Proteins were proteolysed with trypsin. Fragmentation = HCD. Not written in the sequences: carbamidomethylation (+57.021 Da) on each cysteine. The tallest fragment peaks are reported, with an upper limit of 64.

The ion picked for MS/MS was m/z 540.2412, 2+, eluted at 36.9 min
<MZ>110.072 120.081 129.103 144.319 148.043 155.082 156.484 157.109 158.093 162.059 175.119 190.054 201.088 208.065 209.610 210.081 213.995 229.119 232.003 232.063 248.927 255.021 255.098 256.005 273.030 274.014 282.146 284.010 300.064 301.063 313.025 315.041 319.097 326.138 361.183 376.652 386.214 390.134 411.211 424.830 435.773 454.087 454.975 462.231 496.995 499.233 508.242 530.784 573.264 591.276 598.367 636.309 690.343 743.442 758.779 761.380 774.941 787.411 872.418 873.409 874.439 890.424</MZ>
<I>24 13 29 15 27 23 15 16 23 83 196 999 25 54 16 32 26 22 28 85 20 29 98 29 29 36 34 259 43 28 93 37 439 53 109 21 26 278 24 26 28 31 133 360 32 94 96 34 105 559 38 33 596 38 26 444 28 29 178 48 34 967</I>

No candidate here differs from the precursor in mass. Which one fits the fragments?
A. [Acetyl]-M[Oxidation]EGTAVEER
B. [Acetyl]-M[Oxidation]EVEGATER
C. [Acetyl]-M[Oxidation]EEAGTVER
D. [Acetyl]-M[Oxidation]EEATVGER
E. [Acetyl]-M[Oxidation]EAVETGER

Pick E, [Acetyl]-M[Oxidation]EAVETGER. b and y ions matched to peaks: 5 for A, 5 for B, 5 for C, 6 for D and 10 for E.

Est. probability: 0.99
Peak annotations: 157.109 [y1-H2O]; 158.093 [y1-NH3]; 162.059 [a1]; 175.119 [y1]; 190.054 [b1]; 201.088 [int. EA]; 229.119 [int. VE]; 255.098 [b2-CH4SO]; 319.097 [b2]; 326.138 [b3-CH4SO]; 361.183 [y3]; 390.134 [b3]; 462.231 [y4]; 508.242 [parent-CH4SO(2+)]; 573.264 [y5-H2O]; 591.276 [y5]; 690.343 [y6]; 761.380 [y7]; 872.418 [y8-H2O]; 890.424 [y8]